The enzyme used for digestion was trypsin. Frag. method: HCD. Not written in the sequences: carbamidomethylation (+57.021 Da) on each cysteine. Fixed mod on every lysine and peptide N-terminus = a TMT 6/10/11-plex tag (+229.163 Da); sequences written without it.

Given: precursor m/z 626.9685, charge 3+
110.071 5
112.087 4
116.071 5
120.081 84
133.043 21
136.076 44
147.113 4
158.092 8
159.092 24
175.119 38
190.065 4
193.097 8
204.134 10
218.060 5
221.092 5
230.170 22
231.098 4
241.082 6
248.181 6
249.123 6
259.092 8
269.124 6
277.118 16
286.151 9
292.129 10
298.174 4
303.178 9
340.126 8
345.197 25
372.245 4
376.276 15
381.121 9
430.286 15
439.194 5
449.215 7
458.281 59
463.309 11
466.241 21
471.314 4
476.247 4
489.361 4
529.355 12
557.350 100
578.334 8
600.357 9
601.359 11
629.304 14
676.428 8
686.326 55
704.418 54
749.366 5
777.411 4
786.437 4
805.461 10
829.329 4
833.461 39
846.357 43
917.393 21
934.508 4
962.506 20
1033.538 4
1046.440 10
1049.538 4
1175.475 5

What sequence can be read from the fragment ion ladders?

For precursor m/z 626.9685 and charge 3+: neutral mass 1877.884 Da.

y ions read from the C-terminal end; the starting point is water plus a proton (19.018):
y1 175.119: +156.101 = R
y2 303.178: +128.059 = Q
y3 466.241: +163.063 = Y
y4 629.304: +163.063 = Y
y5 686.326: +57.022 = G
y6 846.357: +160.031 = C(+57.02)
y7 917.393: +71.036 = A
y8 1046.440: +129.047 = E
y9 1175.475: +129.035 = E
The last y ion falls 703.42 short of MH+, which corresponds to a stretch of undetermined residues

Starting from a proton (1.007), the b series reads from the N-terminus:
b1 345.197: +344.190 = D with the terminal +229.16
b2 458.281: +113.084 = L/I
b3 557.350: +99.069 = V
b4 704.418: +147.068 = F
b5 833.461: +129.043 = E
b6 962.506: +129.045 = E
b7 1033.538: +71.032 = A

The matching peptide is DLVFEEACGYYQR; 1877.882 Da is its calculated mass. These steps cannot tell L from I.

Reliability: high
Interpreted peaks:
- b_3, 557.350
- imm(F), 120.081
- b_2, 458.281
- y_5, 686.326
- b_4, 704.418
- imm(Y), 136.076
- y_6, 846.357
- b_5, 833.461
- y_1, 175.119
- b_1, 345.197
- tag ion, 230.170
- imm(C(cam)), 133.043
- y_3, 466.241
- y_7, 917.393
- b_6, 962.506
- int(FE), 277.118
- a_2, 430.286
- y_4, 629.304
- a_3, 529.355
- int(YQ), 292.129
- y_8, 1046.440
- a_5, 805.461
- int(CGY), 381.121
- y_2-NH3, 286.151
- y_2, 303.178
- int(EE), 259.092
- int(GY-CO), 193.097
- y_1-NH3, 158.092
- y_3-NH3, 449.215
- int(FE-CO), 249.123
- int(EE-H2O), 241.082
- int(GY), 221.092
- int(CG), 218.060
- y_9, 1175.475
- int(EE-CO), 231.098
- a_6, 934.508
- b_7, 1033.538
- imm(R-NH3), 112.087
- y_6-NH3, 829.329
- int(CG-CO), 190.065